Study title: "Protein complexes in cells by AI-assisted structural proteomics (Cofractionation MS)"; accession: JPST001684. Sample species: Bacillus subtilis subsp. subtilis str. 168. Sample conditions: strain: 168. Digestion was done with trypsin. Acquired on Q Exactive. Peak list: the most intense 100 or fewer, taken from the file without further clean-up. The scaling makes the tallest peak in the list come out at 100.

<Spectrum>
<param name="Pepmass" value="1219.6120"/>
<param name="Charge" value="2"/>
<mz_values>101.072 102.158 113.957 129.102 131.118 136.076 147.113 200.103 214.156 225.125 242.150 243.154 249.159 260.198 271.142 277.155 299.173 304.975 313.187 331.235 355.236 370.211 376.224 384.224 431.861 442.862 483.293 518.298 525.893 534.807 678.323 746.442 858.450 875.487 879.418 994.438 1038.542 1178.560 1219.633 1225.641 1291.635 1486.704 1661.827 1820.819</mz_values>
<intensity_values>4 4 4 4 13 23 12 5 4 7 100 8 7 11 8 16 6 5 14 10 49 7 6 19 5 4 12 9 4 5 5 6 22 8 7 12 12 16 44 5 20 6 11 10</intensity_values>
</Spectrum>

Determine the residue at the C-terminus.
Lysine [K].

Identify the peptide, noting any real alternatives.
LAQAVMYGAEIIAIDGNFDDALK
Probability: 95%

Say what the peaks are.
ion	m/z
Q immonium	101.072
y1-H2O	129.102
Y immonium	136.076
y1	147.113
y2	260.198
AQA internal	271.142
QAV internal	299.173
b3	313.187
y3	331.235
AQAV internal	370.211
b4	384.224
b5	483.293
y8	879.418
y9	994.438
y11	1178.560
y12	1291.635
y16	1661.827